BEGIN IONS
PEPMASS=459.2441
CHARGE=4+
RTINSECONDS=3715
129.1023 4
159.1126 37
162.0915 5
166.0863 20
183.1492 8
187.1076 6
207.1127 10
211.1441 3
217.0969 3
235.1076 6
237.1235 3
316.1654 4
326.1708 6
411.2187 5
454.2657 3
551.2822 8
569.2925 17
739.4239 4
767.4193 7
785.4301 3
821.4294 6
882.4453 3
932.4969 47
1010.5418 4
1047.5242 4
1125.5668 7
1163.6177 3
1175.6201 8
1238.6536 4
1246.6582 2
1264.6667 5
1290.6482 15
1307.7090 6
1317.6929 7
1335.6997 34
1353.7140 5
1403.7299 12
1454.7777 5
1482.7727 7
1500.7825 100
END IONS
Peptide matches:
1) FSVPLDKDFRKYTAF 0.99
PTMs: none
Calculated monoisotopic mass: 1832.9461 Da
Precursor error: +0.6 ppm
Fragment assignments: 159.11 -> SV-CO internal | 166.09 -> y1 | 183.15 -> PL-CO internal | 187.11 -> SV internal | 207.11 -> a2 | 211.14 -> PL internal | 217.10 -> b2-H2O | 235.11 -> b2 | 237.12 -> y2 | 316.17 -> b3-H2O | 326.17 -> PLD internal | 454.27 -> PLDK internal | 569.29 -> PLDKD internal | 767.42 -> y6-H2O | 785.43 -> y6 | 932.50 -> y7 | 1047.52 -> y8 | 1175.62 -> y9 | 1290.65 -> y10 | 1403.73 -> y11 | 1482.77 -> y12-H2O | 1500.78 -> y12

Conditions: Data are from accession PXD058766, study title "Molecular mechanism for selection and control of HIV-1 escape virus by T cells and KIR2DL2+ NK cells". Species listed for the study: Homo sapiens and Human immunodeficiency virus 1. Which protease was used? None; the peptides were measured undigested. Spectra were acquired on Q Exactive HF.